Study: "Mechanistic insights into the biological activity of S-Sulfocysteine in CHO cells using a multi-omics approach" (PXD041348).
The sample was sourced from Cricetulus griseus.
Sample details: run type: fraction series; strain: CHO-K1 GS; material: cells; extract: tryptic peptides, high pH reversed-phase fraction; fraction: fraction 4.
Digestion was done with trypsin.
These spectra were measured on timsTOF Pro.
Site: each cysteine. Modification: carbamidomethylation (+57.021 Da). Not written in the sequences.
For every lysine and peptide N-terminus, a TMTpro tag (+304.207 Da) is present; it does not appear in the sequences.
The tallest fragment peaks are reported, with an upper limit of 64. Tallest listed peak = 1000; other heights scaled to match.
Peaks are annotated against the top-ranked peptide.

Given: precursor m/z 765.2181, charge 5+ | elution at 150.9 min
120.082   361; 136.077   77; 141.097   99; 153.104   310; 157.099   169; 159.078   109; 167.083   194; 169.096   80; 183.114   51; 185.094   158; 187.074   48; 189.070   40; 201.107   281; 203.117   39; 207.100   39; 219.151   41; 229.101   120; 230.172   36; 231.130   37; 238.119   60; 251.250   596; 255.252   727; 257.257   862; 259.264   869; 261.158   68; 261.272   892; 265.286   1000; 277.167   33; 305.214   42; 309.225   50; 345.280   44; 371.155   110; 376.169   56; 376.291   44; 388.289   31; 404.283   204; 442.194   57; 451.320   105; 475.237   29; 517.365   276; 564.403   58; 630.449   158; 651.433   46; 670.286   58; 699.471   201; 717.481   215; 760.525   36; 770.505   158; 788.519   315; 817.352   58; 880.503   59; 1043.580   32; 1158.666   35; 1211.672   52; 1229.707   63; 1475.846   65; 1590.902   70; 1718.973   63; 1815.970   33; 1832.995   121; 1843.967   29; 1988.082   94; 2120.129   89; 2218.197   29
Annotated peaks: none
Putative peptide: no reliable match
Neutral mass: 3821.054 Da